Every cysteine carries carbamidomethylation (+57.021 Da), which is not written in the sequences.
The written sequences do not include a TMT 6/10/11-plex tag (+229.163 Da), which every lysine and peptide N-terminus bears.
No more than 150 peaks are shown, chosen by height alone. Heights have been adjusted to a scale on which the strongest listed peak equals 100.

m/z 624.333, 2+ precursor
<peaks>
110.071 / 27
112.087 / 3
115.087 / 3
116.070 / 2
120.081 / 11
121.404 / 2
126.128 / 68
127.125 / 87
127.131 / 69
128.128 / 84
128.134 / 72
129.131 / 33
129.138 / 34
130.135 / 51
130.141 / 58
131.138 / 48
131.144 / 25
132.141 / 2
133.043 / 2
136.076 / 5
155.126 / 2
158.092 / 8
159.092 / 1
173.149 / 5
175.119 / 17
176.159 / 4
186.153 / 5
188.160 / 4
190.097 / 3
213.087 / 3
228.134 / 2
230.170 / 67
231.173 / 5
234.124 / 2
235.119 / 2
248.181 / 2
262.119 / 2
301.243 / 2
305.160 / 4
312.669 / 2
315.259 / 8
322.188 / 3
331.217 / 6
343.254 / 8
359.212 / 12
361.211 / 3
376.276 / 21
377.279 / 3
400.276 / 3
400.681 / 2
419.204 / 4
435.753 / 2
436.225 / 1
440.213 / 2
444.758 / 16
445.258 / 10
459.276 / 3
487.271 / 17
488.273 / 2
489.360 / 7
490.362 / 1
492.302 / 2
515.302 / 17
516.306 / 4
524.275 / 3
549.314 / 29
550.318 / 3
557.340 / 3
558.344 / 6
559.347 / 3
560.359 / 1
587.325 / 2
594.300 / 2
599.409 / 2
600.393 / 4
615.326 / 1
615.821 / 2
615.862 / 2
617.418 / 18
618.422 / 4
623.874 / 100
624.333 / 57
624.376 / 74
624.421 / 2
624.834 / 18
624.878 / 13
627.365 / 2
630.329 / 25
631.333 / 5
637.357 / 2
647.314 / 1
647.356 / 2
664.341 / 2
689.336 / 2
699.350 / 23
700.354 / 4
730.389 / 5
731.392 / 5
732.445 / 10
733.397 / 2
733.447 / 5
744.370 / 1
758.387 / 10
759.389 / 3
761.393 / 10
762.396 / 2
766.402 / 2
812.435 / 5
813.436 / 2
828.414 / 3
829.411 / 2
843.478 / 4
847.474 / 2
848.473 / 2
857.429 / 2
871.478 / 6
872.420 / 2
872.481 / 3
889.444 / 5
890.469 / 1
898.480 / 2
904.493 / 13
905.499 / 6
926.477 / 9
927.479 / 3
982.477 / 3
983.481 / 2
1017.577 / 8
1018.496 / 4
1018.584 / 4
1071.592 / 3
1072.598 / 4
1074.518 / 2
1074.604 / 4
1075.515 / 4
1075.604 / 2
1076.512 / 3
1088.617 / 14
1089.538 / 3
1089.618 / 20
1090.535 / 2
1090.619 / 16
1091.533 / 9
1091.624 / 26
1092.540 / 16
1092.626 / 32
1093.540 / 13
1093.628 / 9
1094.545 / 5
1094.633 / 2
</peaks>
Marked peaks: 175.119 = y1, 322.188 = y2, 549.314 = y4, 664.341 = y5, 761.393 = y6, 889.444 = y7, 359.212 = b1, 487.271 = b2, 699.350 = b4, 812.435 = b5, 926.477 = b6, 158.092 = y1-NH3, 305.160 = y2-NH3, 419.204 = y3-NH3, 647.314 = y5-NH3, 744.370 = y6-NH3, 872.420 = y7-NH3, 331.217 = a1, 459.276 = a2, 898.480 = a6, 615.326 = precursor-H2O(2+), 615.821 = precursor-NH3(2+), 624.333 = precursor(2+), 440.213 = int(PDLN), 112.087 = R-NH3 immonium, 120.081 = F immonium, 230.170 = tag ion, 126.128 = reporter, 127.125 = reporter, 127.131 = reporter, 128.128 = reporter, 128.134 = reporter, 129.131 = reporter, 129.138 = reporter, 130.135 = reporter, 130.141 = reporter, 131.138 = reporter, 131.144 = reporter, 132.141 = reporter+i, 231.173 = tag ion+i, 488.273 = b2+i, 550.318 = y4+i, 624.834 = precursor(2+)+i, 700.354 = b4+i, 762.396 = y6+i, 813.436 = b5+i, 927.479 = b6+i
Call: EQPDLNFR (very strong, 99%)
Elemental formula: C52[13C]4H87N14[15N]O17
Explained intensity: 56%
Bond coverage: 7 of 7
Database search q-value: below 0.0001
Organism: Mus musculus
Measured neutral mass: 1246.651 Da
Order not fixed by the main ion series: none
Looks chimeric with: LGDDQLK [z=2] - 376.276 = y1, 400.276 = b2, 489.360 = y2, 515.302 = b3, 617.418 = y3, 630.329 = b4, 732.445 = y4, 758.387 = b5, 847.474 = y5, 904.493 = y6

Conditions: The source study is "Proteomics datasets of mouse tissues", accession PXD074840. Sample from Mus musculus. Conditions of this sample: strain: C57BL/6N; sex: male and female mixed in TMT set. Enzyme used for proteolysis: trypsin. Spectra from Orbitrap Exploris 240, fragmentation method HCD.